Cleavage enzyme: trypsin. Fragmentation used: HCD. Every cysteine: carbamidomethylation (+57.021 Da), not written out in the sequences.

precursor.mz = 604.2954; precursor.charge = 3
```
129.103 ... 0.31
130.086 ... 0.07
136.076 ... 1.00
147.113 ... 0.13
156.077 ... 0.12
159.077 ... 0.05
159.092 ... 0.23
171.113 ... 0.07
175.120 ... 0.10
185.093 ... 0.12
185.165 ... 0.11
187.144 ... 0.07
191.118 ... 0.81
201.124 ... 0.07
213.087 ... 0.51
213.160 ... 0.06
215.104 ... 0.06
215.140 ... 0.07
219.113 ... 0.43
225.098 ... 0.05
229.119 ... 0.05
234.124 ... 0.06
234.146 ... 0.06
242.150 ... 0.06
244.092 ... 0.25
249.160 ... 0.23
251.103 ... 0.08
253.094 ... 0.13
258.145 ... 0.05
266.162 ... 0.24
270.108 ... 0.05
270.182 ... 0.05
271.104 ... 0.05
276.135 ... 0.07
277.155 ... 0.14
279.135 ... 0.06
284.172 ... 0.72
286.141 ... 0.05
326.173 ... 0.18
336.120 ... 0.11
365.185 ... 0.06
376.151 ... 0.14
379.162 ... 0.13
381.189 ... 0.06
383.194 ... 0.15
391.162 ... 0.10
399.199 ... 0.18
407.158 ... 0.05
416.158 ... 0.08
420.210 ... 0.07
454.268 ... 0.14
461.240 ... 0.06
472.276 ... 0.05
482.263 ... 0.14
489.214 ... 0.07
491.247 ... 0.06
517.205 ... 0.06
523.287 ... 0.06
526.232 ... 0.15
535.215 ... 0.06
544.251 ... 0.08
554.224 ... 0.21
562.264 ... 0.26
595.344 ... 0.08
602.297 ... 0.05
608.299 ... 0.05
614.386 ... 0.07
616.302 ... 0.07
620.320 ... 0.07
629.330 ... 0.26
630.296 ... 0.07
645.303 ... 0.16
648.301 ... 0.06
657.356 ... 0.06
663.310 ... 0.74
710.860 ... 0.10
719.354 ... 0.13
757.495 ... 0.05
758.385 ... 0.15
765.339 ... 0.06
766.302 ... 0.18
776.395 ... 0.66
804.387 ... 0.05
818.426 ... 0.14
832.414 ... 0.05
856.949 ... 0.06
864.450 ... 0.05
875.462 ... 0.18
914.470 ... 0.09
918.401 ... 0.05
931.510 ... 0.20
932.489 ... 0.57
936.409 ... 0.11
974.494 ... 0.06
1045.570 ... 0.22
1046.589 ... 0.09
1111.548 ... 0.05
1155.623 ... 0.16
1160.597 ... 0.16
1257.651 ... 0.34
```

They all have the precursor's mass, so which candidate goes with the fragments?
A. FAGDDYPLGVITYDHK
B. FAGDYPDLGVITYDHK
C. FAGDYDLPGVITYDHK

Final answer: B, FAGDYPDLGVITYDHK. Count of matched b and y ions: 17 for A, 20 for B and 17 for C.

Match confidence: 99%
Peak labels:
- y1-18, 129.10
- y1-17, 130.09
- imm. Y, 136.08
- y1, 147.11
- internal-LG, 171.11
- internal-PD-28, 185.09
- internal-VI-28, 185.17
- internal-IT-28, 187.14
- a2, 191.12
- internal-DL-28, 201.12
- internal-PD, 213.09
- internal-VI, 213.16
- internal-IT, 215.14
- b2, 219.11
- internal-DH-28, 225.10
- internal-DL, 229.12
- internal-AGD, 244.09
- internal-DH, 253.09
- y2-18, 266.16
- internal-LGV, 270.18
- b3, 276.14
- y2, 284.17
- internal-DLG, 286.14
- internal-PDL, 326.17
- internal-GDY, 336.12
- internal-DYP, 376.15
- y3-18, 381.19
- internal-PDLG, 383.19
- b4, 391.16
- y3, 399.20
- internal-AGDY, 407.16
- internal-YDH, 416.16
- internal-PDLGV, 482.26
- internal-TYDH, 517.21
- y9^2, 523.29
- a5, 526.23
- y4-18, 544.25
- b5, 554.22
- y4, 562.26
- internal-PDLGVI, 595.34
- y11-18^2, 620.32
- y11^2, 629.33
- y5-18, 645.30
- y5, 663.31
- y12^2, 710.86
- y6-18, 758.39
- b7, 766.30
- y6, 776.40
- y7, 875.46
- y8-18, 914.47
- b9-18, 918.40
- y8, 932.49
- b9, 936.41
- y9, 1045.57
- y10, 1160.60
- y11, 1257.65